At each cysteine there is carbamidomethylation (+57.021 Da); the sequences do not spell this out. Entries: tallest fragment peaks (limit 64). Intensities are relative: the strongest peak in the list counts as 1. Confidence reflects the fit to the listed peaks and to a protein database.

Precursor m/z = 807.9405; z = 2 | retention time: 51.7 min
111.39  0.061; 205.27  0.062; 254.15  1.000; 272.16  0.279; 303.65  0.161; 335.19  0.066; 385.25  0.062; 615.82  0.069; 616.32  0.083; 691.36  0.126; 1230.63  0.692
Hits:
1) ATVLPTNNIEQVSTK (prob. 0.90)
Modified residues: none | Elemental formula: C69H119N19O25 | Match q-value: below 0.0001 | Protein match: Carbamoyl phosphate synthase small chain (carA, Q8DUP4) | Protein's organism: Streptococcus mutans | Residues the ladder does not order: A1-V3, P5-I9, E10-V12, S13-K15
Peak assignments:
111.39  0.061 = ?; 205.27  0.062 = ?; 254.15  1.000 = b3-H2O; 272.16  0.279 = b3; 303.65  0.161 = ?; 335.19  0.066 = y3; 385.25  0.062 = b4; 615.82  0.069 = y11++; 616.32  0.083 = ?; 691.36  0.126 = y6; 1230.63  0.692 = y11

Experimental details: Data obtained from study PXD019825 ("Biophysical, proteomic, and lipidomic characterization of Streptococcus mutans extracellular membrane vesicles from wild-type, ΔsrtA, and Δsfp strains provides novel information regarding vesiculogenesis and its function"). The material is from Streptococcus mutans serotype C. Recorded for this sample: material: cytoplasmic membrane; medium: Terleckyj defined medium; genotype: sfp deletion. The proteins were cleaved with trypsin. The instrument in this experiment was Q Exactive HF.